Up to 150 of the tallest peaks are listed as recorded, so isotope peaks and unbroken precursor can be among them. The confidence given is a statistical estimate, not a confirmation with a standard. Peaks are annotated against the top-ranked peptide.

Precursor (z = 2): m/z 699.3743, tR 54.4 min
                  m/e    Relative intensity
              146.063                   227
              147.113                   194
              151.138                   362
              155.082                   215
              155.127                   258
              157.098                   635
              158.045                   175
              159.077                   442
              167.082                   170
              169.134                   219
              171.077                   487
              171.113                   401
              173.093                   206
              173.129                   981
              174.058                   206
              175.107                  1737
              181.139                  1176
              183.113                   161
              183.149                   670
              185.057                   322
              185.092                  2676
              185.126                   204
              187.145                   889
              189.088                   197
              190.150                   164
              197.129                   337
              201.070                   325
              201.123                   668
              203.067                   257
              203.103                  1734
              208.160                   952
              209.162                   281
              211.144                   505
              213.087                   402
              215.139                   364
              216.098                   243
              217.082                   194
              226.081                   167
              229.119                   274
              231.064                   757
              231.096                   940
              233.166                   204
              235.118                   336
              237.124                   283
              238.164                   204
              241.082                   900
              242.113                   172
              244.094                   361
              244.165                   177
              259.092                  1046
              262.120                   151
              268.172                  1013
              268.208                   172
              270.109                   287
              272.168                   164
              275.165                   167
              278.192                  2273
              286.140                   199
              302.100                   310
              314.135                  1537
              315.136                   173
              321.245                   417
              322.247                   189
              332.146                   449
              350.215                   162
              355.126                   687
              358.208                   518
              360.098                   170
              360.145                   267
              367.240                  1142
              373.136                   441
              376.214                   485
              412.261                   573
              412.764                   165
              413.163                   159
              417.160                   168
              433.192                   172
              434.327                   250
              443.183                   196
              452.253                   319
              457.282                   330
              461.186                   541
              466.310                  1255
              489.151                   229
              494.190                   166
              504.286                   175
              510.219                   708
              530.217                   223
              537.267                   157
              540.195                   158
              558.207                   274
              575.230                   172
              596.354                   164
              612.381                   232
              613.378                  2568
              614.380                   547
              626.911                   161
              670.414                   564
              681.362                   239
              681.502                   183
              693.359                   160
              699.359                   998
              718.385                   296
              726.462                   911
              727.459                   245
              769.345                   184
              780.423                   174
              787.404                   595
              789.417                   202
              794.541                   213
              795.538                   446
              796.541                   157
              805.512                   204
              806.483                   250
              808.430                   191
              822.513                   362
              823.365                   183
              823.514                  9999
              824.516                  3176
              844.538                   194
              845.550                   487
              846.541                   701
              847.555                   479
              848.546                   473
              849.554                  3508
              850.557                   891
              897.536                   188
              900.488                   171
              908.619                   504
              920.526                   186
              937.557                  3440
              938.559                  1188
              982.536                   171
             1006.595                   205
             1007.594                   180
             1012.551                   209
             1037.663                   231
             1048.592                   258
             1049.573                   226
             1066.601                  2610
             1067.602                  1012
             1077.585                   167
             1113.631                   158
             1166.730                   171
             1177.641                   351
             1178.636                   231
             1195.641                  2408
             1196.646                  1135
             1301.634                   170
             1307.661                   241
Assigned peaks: 181.139: y1, 268.172: y2, 367.240: y3, 466.310: y4, 613.378: y5, 726.462: y6, 823.514: y7, 412.261: y7++, 937.557: y8, 1066.601: y9, 1195.641: y10, 203.103: b2, 332.146: b3, 461.186: b4, 575.230: b5, 350.215: y3-NH3, 596.354: y5-NH3, 805.512: y7-H2O, 806.483: y7-NH3, 920.526: y8-NH3, 1048.592: y9-H2O, 1049.573: y9-NH3, 1177.641: y10-H2O, 185.092: b2-H2O, 314.135: b3-H2O, 443.183: b4-H2O, 558.207: b5-NH3, 175.107: a2, 433.192: a4, 183.149: int(PI-CO), 211.144: int(PI), 213.087: int(TE-H2O), 216.098: int(EN-CO), 226.081: int(EN-H2O), 231.096: int(TE), 241.082: int(EE-H2O), 244.094: int(EN), 259.092: int(EE), 355.126: int(EEN-H2O), 373.136: int(EEN), 457.282: int(PIFV), 315.136: b3-H2O iso1, 412.764: y7++ iso1, 614.380: y5 iso1, 727.459: y6 iso1, 824.516: y7 iso1, 938.559: y8 iso1, 1067.602: y9 iso1, 1178.636: y10-H2O iso1, 1196.646: y10 iso1
Putative peptide: TTEENPIFVVSR[Label:13C(6)]
Est. probability: 0.99
Calculated monoisotopic mass: 1396.7294 Da
Cleavages seen: 10 of 11
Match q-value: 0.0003
Protein: Serine/threonine-protein kinase TBK1 (TBK1, Q9UHD2)
Position in protein: 373-384
Organism: Homo sapiens
Observed mass: 1396.734 Da

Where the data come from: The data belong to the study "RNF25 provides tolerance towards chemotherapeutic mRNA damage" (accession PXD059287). Derived from Homo sapiens. The study asks how cells tolerate RNA damage caused by the chemotherapeutic nucleoside analogue azacytidine, and identifies RNF25 as a resistance factor and GCN1/GCN2 as mediators of the integrated stress response. Triple-SILAC-labelled HAP1 cells of different genotypes (control AAVS, RNF25, GCN1 or GCN2 knockout) were treated with cytidine or azacytidine for 4 hours. Labels were pooled, and ubiquitylome (diGly) and phosphoproteome enrichments were analysed. Experimental condition: strain: HAP1; material: cells; dose: 5 µM; time: 4 hours; extract: diGly (ubiquitin remnant) peptide enrichment. enzyme=trypsin. The mass spectrometer used was Q Exactive Plus, with HCD as the fragmentation method.